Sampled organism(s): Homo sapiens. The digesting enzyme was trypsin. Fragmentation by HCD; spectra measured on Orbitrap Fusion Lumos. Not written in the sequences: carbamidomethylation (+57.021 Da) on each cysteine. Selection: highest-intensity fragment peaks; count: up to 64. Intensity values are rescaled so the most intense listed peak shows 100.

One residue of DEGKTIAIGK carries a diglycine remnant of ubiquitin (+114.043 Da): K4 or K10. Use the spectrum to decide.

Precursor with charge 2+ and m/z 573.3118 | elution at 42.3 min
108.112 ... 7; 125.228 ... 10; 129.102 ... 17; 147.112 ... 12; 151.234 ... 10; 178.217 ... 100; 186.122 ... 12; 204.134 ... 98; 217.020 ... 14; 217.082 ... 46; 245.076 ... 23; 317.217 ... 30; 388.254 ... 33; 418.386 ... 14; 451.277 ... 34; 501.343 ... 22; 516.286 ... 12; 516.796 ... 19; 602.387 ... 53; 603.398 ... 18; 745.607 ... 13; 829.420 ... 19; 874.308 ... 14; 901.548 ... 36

There is a fit between y2 at 204.134, y4 at 388.254 and y6 at 602.387 and K4, and none between y2 at 204.134, y4 at 388.254 and y6 at 602.387 and K10. Position of the modification: K4. Written out: DEGK(gg)TIAIGK.

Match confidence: almost certain
Explained peaks: y1-18 = 129.102, y1 = 147.112, y2-18 = 186.122, y2 = 204.134, a2 = 217.082, b2 = 245.076, y3 = 317.217, y4 = 388.254, y8^2+ = 451.277, y5 = 501.343, y6 = 602.387, y8 = 901.548